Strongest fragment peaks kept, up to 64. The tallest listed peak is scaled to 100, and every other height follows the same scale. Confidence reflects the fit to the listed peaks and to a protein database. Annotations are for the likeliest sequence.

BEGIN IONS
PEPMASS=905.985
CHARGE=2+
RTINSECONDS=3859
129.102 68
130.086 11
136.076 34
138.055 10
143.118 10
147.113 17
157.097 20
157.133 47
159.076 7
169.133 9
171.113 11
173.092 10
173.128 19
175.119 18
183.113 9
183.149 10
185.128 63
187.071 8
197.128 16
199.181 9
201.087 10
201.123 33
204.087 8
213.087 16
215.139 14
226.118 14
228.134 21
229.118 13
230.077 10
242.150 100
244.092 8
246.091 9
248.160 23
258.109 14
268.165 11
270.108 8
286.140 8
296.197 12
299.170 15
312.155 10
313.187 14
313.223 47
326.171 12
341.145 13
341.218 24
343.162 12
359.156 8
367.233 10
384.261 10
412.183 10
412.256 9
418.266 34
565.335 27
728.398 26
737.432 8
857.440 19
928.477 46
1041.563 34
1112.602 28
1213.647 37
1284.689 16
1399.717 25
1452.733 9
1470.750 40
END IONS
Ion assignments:
  147.113 y1 +K
  248.160 y2 +T
  418.266 y4 +GL
  565.335 y5 +F
  728.398 y6 +Y
  857.440 y7 +E
  928.477 y8 +A
  1041.563 y9 +I
  1112.602 y10 +A
  1213.647 y11 +T
  1284.689 y12 +A
  1399.717 y13 +D
  1470.750 y14 +A
  185.128 b2 +AL
  242.150 b3 +G
  341.218 b4 +V
  412.256 b5 +A
  129.102 y1-H2O
  130.086 y1-NH3
  1452.733 y14-H2O
  157.133 a2
  313.223 a4
  384.261 a5
  143.118 internal LG-CO
  157.097 internal GV
  159.076 internal AD-CO
  171.113 internal LG
  173.092 internal AT
  187.071 internal AD
  197.128 internal LT-H2O
  201.087 internal AE
  215.139 internal LT
  228.134 internal GVA
  258.109 internal ADA
  286.140 internal VAD
  343.162 internal GVAD
  359.156 internal ADAT
  136.076 immonium Y
Assignment: ALGVADATAIAEYFGLTK
Match confidence: very high, 99%
Elemental formula: C83H131N19O26 | Calculated monoisotopic mass: 1809.9513 Da | Bonds covered: 15 of 17 | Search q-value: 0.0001 | From protein: N-acetylmuramoyl-L-alanine amidase (cwlC, C7G9H6) | Protein positions: 528-545 | Protein's organism: Roseburia intestinalis | Measured neutral mass: 1809.955 Da | Order taken from the database: A1-L2, G15-L16

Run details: The sample under study is from Roseburia intestinalis L1-82. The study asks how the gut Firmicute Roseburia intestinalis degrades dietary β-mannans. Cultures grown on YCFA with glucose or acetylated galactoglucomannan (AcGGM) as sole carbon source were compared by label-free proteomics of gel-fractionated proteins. Conditions of this sample: strain: L1-82; genome: PRJNA30005; medium: YCFA with 0.5% glucose; time: mid-exponential phase. Proteolysis was carried out with trypsin. The fragmentation method was HCD, and the measurements were made on Q Exactive.